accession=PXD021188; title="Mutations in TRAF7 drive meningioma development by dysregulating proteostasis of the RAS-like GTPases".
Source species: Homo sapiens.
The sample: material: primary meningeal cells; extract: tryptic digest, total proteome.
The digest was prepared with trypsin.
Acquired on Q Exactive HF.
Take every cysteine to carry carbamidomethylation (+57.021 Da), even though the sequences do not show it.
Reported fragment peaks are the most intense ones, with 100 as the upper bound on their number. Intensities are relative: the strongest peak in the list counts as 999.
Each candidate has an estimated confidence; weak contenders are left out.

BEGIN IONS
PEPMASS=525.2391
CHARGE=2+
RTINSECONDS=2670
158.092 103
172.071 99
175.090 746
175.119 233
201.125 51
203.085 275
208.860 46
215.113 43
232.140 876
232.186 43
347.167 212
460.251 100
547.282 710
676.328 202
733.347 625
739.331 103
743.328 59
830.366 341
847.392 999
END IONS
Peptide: AMNGESLDGR
ID confidence: firm, 99%
Other contenders: -
Theoretical neutral mass: 1048.4608 Da | Precursor error: +2.8 ppm | Protein: RNA-binding protein 3 (RBM3, P98179) | Organism: Homo sapiens | Precursor neutral mass: 1048.464 Da | Residues the ladder does not order: A1-M2
Ion assignments: 175.119 y1 | 232.140 y2 | 347.167 y3 | 460.251 y4 | 547.282 y5 | 676.328 y6 | 733.347 y7 | 847.392 y8 | 203.085 b2 | 158.092 y1-NH3 | 215.113 y2-NH3 | 830.366 y8-NH3 | 175.090 a2 | 172.071 int(NG) | 201.125 int(SL)